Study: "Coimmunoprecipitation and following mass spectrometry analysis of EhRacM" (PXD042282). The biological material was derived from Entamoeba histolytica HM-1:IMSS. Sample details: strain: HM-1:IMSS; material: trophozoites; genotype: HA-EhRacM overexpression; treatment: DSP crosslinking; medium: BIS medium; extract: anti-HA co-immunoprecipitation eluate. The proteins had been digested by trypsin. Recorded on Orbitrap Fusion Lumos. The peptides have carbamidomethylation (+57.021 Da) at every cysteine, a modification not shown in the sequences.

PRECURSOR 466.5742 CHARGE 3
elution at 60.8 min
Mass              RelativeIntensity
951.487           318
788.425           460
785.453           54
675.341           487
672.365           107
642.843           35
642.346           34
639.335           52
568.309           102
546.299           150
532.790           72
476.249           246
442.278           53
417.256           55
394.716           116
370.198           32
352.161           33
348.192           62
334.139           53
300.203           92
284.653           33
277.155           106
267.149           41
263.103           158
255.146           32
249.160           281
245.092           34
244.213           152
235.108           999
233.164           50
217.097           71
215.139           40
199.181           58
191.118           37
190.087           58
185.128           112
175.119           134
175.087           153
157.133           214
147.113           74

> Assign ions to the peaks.
a2 (235.108), y5 (675.341), y6 (788.425), y7 (951.487), int LY-28 (249.160), y7^2+ (476.249), int AL-28 (157.133), b2 (263.103), y4 (546.299), y1 (175.119), y6^2+ (394.716), int AL (185.128), int LY (277.155), y9^2+ (568.309), y8^2+ (532.790), int ALY (348.192), y3 (417.256), b3 (334.139), b2-18 (245.092)

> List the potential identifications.
DFALYLEENKR
ID confidence: 99%

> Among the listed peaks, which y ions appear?
y1, y3, y4, y5, y6, y7, y8 and y9.